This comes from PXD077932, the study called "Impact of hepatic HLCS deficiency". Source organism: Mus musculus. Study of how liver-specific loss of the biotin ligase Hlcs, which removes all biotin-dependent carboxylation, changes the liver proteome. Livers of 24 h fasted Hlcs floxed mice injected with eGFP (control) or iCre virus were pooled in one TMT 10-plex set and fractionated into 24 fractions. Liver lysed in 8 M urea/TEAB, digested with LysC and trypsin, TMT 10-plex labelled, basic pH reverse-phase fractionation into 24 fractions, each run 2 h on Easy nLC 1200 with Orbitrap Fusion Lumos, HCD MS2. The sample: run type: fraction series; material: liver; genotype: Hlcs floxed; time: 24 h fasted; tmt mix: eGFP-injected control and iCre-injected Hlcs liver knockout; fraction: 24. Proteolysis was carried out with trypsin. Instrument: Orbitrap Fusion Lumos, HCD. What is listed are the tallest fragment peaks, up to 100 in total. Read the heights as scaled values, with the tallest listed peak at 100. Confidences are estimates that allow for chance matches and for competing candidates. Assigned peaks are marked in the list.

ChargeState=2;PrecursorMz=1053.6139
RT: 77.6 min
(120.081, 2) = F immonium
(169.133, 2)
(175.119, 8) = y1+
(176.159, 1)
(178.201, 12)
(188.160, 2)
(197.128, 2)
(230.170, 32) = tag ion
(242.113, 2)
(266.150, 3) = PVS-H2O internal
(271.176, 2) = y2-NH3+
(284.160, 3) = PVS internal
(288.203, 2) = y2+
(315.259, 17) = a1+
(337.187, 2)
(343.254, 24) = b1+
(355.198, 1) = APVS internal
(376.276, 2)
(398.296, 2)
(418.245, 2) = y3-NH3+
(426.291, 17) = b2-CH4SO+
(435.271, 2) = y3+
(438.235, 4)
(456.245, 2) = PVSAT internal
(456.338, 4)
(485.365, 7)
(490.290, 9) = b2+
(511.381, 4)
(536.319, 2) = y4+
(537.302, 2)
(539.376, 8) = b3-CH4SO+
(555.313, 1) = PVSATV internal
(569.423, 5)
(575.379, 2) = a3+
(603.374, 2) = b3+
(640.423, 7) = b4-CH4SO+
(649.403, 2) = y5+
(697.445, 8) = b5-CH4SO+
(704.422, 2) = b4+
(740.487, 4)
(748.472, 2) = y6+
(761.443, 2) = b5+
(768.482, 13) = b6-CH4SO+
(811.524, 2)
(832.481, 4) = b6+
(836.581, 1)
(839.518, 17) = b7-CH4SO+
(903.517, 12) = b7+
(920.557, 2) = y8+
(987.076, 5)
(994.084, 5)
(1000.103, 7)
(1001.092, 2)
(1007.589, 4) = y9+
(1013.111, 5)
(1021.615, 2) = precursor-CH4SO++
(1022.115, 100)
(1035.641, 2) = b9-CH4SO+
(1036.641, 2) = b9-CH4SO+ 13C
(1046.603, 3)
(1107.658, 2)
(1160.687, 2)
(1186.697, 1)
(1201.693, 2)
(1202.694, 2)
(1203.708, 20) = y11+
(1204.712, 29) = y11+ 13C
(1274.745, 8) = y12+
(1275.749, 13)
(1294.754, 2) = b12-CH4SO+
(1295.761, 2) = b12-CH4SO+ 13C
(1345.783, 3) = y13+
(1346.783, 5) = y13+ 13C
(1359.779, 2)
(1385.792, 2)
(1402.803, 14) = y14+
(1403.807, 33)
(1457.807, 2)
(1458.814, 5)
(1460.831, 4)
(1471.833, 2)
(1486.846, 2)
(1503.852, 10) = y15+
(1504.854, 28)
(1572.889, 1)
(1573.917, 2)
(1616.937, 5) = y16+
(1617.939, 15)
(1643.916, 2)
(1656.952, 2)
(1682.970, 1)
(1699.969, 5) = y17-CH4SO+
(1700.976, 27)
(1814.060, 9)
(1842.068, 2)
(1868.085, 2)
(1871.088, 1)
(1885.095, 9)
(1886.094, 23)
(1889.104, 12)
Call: (+229.16)-LM(+15.99)ITGAAPVSATVLTFLR
Estimated probability: 99%
Elemental formula: C93[13C]4H165N22[15N]O26S
Calculated mass: 2105.2121 Da
Mass error: +0.5 ppm
Intensity explained: 45%
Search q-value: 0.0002
Protein match: Long-chain-fatty-acid--CoA ligase 1 (Acsl1, P41216)
Protein positions: 431-448